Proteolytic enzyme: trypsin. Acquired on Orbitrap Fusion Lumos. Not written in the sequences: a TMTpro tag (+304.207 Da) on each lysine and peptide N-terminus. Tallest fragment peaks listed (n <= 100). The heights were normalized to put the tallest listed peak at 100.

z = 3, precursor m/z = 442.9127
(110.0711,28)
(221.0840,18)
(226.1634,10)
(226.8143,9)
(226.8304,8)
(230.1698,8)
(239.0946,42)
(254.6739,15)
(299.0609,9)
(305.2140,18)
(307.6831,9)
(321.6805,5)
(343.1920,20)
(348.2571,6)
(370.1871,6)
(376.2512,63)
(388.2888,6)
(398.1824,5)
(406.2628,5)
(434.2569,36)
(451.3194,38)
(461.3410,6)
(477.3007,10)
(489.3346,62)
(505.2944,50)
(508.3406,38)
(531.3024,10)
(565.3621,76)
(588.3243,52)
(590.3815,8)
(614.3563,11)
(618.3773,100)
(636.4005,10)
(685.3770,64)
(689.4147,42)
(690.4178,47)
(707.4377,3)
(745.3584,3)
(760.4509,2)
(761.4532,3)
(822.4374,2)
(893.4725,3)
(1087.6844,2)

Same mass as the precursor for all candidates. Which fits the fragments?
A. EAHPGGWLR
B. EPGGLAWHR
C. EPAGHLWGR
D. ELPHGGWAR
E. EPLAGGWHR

Best fit: A
b and y ions matched: 9 for A, 4 for B, 3 for C, 2 for D and 3 for E.

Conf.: 0.99
Identified fragments: 110.0711 is immonium H; 305.2140 is intact tag; 321.6805 is b3²⁺; 343.1920 is y6²⁺; 398.1824 is internal PGGW; 406.2628 is a1; 434.2569 is b1; 477.3007 is a2; 505.2944 is b2; 531.3024 is y4; 588.3243 is y5; 614.3563 is a3; 685.3770 is y6; 822.4374 is y7; 893.4725 is y8